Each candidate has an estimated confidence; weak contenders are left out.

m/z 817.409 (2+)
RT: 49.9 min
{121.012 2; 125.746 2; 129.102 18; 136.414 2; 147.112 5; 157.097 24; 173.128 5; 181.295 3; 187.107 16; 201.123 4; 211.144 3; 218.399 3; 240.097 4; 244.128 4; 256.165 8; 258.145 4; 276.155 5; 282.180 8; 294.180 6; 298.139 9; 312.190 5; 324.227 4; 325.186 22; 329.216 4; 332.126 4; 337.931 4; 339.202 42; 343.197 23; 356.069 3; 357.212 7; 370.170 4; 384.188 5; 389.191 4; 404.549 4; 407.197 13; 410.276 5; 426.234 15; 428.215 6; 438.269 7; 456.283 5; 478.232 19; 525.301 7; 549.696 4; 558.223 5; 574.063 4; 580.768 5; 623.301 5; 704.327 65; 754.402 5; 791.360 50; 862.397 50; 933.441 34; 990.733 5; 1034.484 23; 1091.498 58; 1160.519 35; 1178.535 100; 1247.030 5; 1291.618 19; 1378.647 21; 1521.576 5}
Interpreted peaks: 147.112 -> y1; 276.155 -> y2; 407.197 -> y3; 478.232 -> y4; 704.327 -> y6; 791.360 -> y7; 862.397 -> y8; 933.441 -> y9; 1034.484 -> y10; 1091.498 -> y11; 1178.535 -> y12; 1291.618 -> y13; 1378.647 -> y14; 157.097 -> b2; 256.165 -> b3; 343.197 -> b4; 456.283 -> b5; 258.145 -> y2-H2O; 1160.519 -> y12-H2O; 580.768 -> y12-H2O^2+; 325.186 -> b4-H2O; 438.269 -> b5-H2O; 525.301 -> b6-H2O; 754.402 -> b9-H2O; 129.102 -> a2; 173.128 -> internal-SL-CO; 187.107 -> internal-VS; 201.123 -> internal-SL; 244.128 -> internal-TAA; 298.139 -> internal-PEA; 332.126 -> internal-EAM; 558.223 -> internal-PEAME
Hits:
1. GVVSLSGTAASPEAMEK 0.99
PTMs: none | Calculated mass: 1632.8029 Da | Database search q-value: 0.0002 | Protein's organism: Candidatus Thiodictyon | Stretches of unproven order: G1-V2, P12-E13

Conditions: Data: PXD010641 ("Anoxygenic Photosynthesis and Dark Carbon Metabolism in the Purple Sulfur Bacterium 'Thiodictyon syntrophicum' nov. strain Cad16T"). The sample derives from Candidatus Thiodictyon syntrophicum str. Cad16. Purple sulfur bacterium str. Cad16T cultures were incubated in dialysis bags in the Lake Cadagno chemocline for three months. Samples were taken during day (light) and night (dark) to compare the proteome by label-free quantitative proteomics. Digestion was done with trypsin. Instrument and fragmentation method: Q Exactive, HCD.